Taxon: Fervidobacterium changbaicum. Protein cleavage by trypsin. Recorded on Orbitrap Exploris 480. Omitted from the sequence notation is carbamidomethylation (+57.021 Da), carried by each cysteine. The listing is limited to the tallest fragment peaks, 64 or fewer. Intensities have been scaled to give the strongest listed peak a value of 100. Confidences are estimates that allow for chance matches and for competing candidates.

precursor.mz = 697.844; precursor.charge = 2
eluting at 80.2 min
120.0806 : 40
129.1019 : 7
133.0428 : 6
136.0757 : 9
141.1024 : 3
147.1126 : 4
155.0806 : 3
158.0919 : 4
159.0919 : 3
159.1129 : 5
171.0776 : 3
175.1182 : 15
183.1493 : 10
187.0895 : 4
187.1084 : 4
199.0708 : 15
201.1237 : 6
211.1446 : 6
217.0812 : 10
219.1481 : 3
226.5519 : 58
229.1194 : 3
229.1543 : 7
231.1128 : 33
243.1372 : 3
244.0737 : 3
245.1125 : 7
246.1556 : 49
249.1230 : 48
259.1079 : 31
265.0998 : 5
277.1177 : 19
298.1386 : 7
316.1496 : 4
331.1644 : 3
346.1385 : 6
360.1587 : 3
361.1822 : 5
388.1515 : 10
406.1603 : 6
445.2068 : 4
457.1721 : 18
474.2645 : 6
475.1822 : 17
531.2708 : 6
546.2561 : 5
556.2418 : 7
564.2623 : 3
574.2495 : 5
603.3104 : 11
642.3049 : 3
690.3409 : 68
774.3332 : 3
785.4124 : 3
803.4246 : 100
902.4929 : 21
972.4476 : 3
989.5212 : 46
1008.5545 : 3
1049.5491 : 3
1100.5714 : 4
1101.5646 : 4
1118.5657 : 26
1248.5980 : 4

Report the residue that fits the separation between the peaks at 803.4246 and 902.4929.
The residue mass of valine (V) is 99.0684, which matches the gap of 99.0683.

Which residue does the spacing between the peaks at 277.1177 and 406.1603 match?
The two peaks differ by 129.0426; this matches glutamate (E), residue mass 129.0426.

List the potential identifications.
EFESVISELDAR
Estimated probability: 99%

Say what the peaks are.
y1 = 175.1182 | y2 = 246.1556 | y3 = 361.1822 | y4 = 474.2645 | y5 = 603.3104 | y6 = 690.3409 | y7 = 803.4246 | y8 = 902.4929 | y9 = 989.5212 | y10 = 1118.5657 | b2 = 277.1177 | b3 = 406.1603 | y1-NH3 = 158.0919 | y7-H2O = 785.4124 | y11-NH3 = 1248.5980 | b2-H2O = 259.1079 | b3-H2O = 388.1515 | b4-H2O = 475.1822 | b5-H2O = 574.2495 | a2 = 249.1230 | internal-SV-CO = 159.1129 | internal-SV = 187.1084 | internal-ES-H2O = 199.0708 | internal-IS = 201.1237 | internal-ES = 217.0812 | internal-LD = 229.1194 | internal-ESV-H2O = 298.1386 | internal-ESV = 316.1496 | immonium F = 120.0806

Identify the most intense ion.
Assignment for m/z 803.4246: y7, i.e. the last 7 residues (ISELDAR), charge 1+.